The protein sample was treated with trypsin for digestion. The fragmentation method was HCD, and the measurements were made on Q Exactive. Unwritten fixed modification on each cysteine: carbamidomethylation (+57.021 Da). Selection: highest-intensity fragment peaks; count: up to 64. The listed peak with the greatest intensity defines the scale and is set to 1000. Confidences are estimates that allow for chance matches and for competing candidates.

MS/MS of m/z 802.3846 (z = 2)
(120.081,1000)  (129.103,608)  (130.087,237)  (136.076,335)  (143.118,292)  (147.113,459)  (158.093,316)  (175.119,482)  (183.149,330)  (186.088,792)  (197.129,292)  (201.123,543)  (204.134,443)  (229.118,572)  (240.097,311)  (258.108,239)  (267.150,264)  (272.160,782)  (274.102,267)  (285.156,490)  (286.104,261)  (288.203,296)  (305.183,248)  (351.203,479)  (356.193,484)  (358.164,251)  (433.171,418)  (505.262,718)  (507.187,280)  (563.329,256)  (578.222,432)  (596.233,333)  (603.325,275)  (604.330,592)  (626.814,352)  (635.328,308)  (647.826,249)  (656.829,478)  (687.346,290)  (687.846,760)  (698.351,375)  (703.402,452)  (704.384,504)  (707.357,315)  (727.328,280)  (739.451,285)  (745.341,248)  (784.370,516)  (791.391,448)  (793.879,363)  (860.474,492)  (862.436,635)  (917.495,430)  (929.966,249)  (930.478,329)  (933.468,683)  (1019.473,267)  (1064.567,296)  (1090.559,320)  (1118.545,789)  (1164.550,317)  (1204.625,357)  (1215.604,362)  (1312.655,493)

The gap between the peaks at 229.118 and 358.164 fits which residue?
That is a gap of 129.046, so it matches glutamate (E) (residue mass 129.043).

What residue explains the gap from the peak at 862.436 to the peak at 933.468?
Here the gap is 71.032, a match for alanine (A) with its residue mass of 71.037.

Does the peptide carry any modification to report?
The answer is no.

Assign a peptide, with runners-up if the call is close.
LDEQGQAATEDWIK
Probability: 0.99

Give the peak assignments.
1118.545 -> y10, 933.468 -> y8, 862.436 -> y7, 129.103 -> y1-H2O, 229.118 -> b2, 201.123 -> a2, 147.113 -> y1, 791.391 -> y6, 793.879 -> p-NH3(2+), 358.164 -> b3, 130.087 -> y1-NH3

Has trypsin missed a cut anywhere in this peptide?
None present.

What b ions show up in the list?
b2 and b3.